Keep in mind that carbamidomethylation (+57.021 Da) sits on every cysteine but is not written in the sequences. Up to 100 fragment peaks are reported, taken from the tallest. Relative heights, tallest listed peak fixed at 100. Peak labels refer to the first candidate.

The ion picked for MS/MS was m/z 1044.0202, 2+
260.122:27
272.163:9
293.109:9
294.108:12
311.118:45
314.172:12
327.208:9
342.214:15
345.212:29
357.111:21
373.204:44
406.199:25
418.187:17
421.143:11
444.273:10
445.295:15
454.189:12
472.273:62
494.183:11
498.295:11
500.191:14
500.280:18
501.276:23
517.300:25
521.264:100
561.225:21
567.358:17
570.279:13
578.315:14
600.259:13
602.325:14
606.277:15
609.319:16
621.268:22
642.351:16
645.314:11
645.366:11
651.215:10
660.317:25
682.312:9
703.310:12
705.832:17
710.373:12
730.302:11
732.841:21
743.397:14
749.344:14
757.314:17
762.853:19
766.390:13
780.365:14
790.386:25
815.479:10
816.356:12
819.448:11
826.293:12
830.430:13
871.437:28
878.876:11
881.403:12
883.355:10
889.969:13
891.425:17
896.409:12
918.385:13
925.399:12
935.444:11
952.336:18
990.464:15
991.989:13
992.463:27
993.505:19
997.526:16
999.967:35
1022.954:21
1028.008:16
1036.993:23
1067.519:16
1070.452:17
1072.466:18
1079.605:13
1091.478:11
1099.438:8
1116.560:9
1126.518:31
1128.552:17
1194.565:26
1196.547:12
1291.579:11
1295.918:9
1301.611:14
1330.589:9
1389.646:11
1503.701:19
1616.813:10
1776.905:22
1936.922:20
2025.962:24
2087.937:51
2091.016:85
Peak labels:
y2 311.118
y4 521.264
y7 871.437
y10 1128.552
y19 2+ 993.505
b3 260.122
b4 373.204
b5 472.273
b18 1776.905
y2-H2O 293.109
y3-H2O 406.199
y5-H2O 602.325
b6-H2O 567.358
a4 345.212
Proposed peptide: TTGIVLDSGDGVTHNVPIYE
Confidence: 0.80

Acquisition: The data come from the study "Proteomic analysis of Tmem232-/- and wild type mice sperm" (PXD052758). The sample under study is from Mus musculus. Recorded for this sample: material: sperm from caudal epididymis; time: 8 weeks old; multiplexed genotypes: Tmem232 knockout and wild type. Protein digestion was performed with trypsin. The mass spectrometer used for acquisition was timsTOF Pro. Fragment peaks have been charge-reduced to 1+ wherever their charge could be determined.